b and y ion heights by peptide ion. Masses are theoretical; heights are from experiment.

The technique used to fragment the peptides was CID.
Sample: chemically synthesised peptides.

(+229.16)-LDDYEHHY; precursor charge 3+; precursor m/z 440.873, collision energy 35
182.081 372 y1
228.603 64 y3 2+
293.124 64 y4 2+
319.140 256 y2
343.254 26 b1
374.656 999 y5 2+
432.170 436 y6 2+
456.199 192 y3
458.281 295 b2
489.683 13 y7 2+
501.740 103 b6 2+
570.270 692 b7 2+
573.308 871 b3
585.242 205 y4
736.371 115 b4
748.305 26 y5
865.414 51 b5
1002.473 51 b6

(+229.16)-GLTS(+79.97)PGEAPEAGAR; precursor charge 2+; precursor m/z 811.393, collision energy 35
246.156 30 y2
287.192 40 b1
303.178 10 y3
374.215 110 y4
400.276 60 b2
501.323 80 b3
561.235 20 y11 2+
600.310 250 y6
611.759 30 y12 2+
668.322 50 b4
671.347 290 y7
765.375 70 b5
800.390 110 y8
822.396 20 b6
857.411 20 y9
951.439 160 b7
954.464 999 y10
1022.476 180 b8
1119.528 20 b9
1121.462 30 y11
1222.510 20 y12
1248.571 40 b10
1319.608 10 b11
1335.594 10 y13
1376.630 50 b12
1447.667 70 b13

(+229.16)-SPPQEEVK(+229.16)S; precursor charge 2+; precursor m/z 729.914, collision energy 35
317.202 130 b1
463.308 80 y2
523.290 70 y7 2+
562.376 90 y3
571.816 999 y8 2+
639.366 20 b4
677.393 270 b8 2+
691.419 80 y4
768.409 40 b5
820.461 40 y5
897.452 50 b6
948.520 20 y6
996.520 40 b7
1045.573 60 y7
1142.625 320 y8

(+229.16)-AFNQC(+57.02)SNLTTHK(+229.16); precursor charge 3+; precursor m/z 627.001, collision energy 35
257.171 362 y2 2+
301.207 87 b1
307.695 203 y3 2+
358.219 130 y4 2+
376.276 724 y1
414.761 188 y5 2+
448.276 159 b2
471.782 116 y6 2+
513.335 999 y2
515.298 130 y7 2+
562.319 188 b3
595.313 43 y8 2+
614.382 883 y3
659.343 29 y9 2+
690.377 333 b4
715.430 869 y4
716.364 333 y10 2+
752.364 188 b11 2+
789.898 72 y11 2+
828.514 159 y5
850.408 232 b5
937.440 130 b6
942.557 72 y6
1029.589 72 y7
1051.483 362 b7
1164.567 188 b8
1265.615 101 b9
1366.662 87 b10

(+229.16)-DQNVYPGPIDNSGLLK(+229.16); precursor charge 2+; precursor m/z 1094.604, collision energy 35
345.197 50 b1
376.276 70 y1
473.256 50 b2
489.360 50 y2
587.299 270 b3
602.444 20 y3
659.465 90 y4
670.393 20 y11 2+
686.367 480 b4
746.497 50 y5
751.924 20 y12 2+
849.430 809 b5
860.540 440 y6
946.483 40 b6
975.567 130 y7
1003.505 70 b7
1185.704 120 y9
1213.641 60 b9
1242.725 160 y10
1328.668 240 b10
1339.778 999 y11
1442.711 20 b11
1502.842 220 y12
1529.743 10 b12
1586.765 10 b13
1601.910 30 y13
1699.849 30 b14
1715.953 20 y14
1812.933 50 b15
1844.011 20 y15

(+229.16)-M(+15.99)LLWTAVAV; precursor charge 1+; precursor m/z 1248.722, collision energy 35
377.206 10 b1
490.290 30 b2
603.374 120 b3
789.453 170 b4
872.524 20 y8
890.501 180 b5
961.538 360 b6
1060.606 999 b7
1131.643 689 b8

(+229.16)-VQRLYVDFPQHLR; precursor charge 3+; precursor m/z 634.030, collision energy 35
494.811 45 b6 2+
552.324 999 b7 2+
553.320 590 y4
625.858 91 b8 2+
650.373 136 y5
674.385 91 b9 2+
738.414 272 b10 2+
797.442 636 y6
806.943 136 b11 2+
863.486 182 b12 2+
912.469 91 y7

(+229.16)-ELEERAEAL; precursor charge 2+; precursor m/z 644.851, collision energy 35
203.139 20 y2
344.685 20 y6 2+
359.213 230 b1
403.219 20 y4
409.206 20 y7 2+
443.745 490 b5 2+
465.748 110 y8 2+
472.297 190 b2
479.264 130 b6 2+
543.785 759 b7 2+
559.320 330 y5
579.304 709 b8 2+
601.339 999 b3
688.362 839 y6
730.382 330 b4
817.405 140 y7
886.483 30 b5
930.489 330 y8
957.520 10 b6
1086.563 20 b7

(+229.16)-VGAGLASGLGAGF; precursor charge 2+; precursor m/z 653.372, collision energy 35
223.108 171 y2
294.145 73 y3
329.239 341 b1
351.166 341 y4
386.260 195 b2
457.297 390 b3
464.250 146 y5
514.319 292 b4
521.272 487 y6
608.304 804 y7
627.403 682 b5
679.341 219 y8
698.440 950 b6
785.472 390 b7
792.425 73 y9
842.493 317 b8
849.446 122 y10
920.484 49 y11
955.577 999 b9
977.505 171 y12
1012.599 341 b10
1083.636 171 b11
1140.657 98 b12

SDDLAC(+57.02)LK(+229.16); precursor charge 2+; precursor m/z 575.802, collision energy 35
203.066 10 b2
318.093 210 b3
360.717 10 y4 2+
376.276 869 y1
417.259 40 y5 2+
431.177 120 b4
474.773 110 y6 2+
489.360 539 y2
502.214 420 b5
532.286 20 y7 2+
649.390 999 y3
662.245 220 b6
720.428 509 y4
775.329 350 b7
833.512 40 y5

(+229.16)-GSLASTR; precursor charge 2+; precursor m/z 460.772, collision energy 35
175.119 769 y1
274.164 20 y5 2+
276.167 110 y2
287.192 90 b1
317.680 40 y6 2+
363.199 110 y3
374.224 150 b2
434.236 330 y4
487.308 360 b3
547.320 130 y5
558.345 999 b4
634.352 150 y6
645.377 579 b5
746.425 599 b6

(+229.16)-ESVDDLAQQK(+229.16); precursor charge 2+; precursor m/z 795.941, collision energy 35
359.213 152 b1
376.276 694 y1
446.245 102 b2
466.274 34 y6 2+
504.334 220 y2
523.788 17 y7 2+
545.313 135 b3
616.838 85 y9 2+
632.393 220 y3
660.340 626 b4
703.430 186 y4
775.367 999 b5
816.514 745 y5
888.451 135 b6
931.541 610 y6
959.488 152 b7
1046.568 186 y7
1087.547 186 b8
1145.636 68 y8
1215.605 322 b9
1232.668 254 y9

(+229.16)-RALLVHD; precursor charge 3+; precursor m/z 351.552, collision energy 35
134.045 35 y1
193.639 12 b1 2+
271.104 47 y2
285.700 24 b3 2+
334.192 165 y6 2+
370.172 35 y3
386.271 12 b1
391.776 999 b5 2+
460.306 282 b6 2+
483.256 24 y4
683.477 12 b4
782.545 12 b5